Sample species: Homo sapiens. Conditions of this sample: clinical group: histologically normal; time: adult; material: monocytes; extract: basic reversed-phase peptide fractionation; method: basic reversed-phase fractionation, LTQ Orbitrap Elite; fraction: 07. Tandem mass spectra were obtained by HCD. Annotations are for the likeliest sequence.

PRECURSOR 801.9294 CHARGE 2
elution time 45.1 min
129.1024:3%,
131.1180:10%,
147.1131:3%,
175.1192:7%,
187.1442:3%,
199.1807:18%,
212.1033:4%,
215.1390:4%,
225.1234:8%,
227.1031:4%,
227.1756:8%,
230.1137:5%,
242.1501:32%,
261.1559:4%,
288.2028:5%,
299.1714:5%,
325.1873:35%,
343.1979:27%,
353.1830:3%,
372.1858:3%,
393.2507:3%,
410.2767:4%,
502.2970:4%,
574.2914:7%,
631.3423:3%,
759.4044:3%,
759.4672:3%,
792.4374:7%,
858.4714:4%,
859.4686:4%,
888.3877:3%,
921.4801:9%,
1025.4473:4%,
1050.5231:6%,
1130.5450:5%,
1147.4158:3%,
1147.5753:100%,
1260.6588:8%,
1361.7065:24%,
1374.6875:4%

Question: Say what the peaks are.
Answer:
- y1, 175.1192
- TL-CO internal, 187.1442
- QT-H2O internal, 212.1033
- TL internal, 215.1390
- b2-NH3, 225.1234
- PE internal, 227.1031
- QT internal, 230.1137
- b2, 242.1501
- y2, 288.2028
- b3-H2O, 325.1873
- b3, 343.1979
- y9++, 574.2914
- y6, 792.4374
- y7, 921.4801
- y8, 1050.5231
- y9-NH3, 1130.5450
- y9, 1147.5753
- y10, 1260.6588
- y11, 1361.7065

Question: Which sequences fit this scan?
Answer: LQTLPEENYQVLR
Probability: 0.99
Probable co-eluting peptide: IIEGTEVVQEIQNK (2+), giving y1 147.1131, b2 227.1756, y2 261.1559, y4 502.2970, y5 631.3423, y6 759.4044, y7 858.4714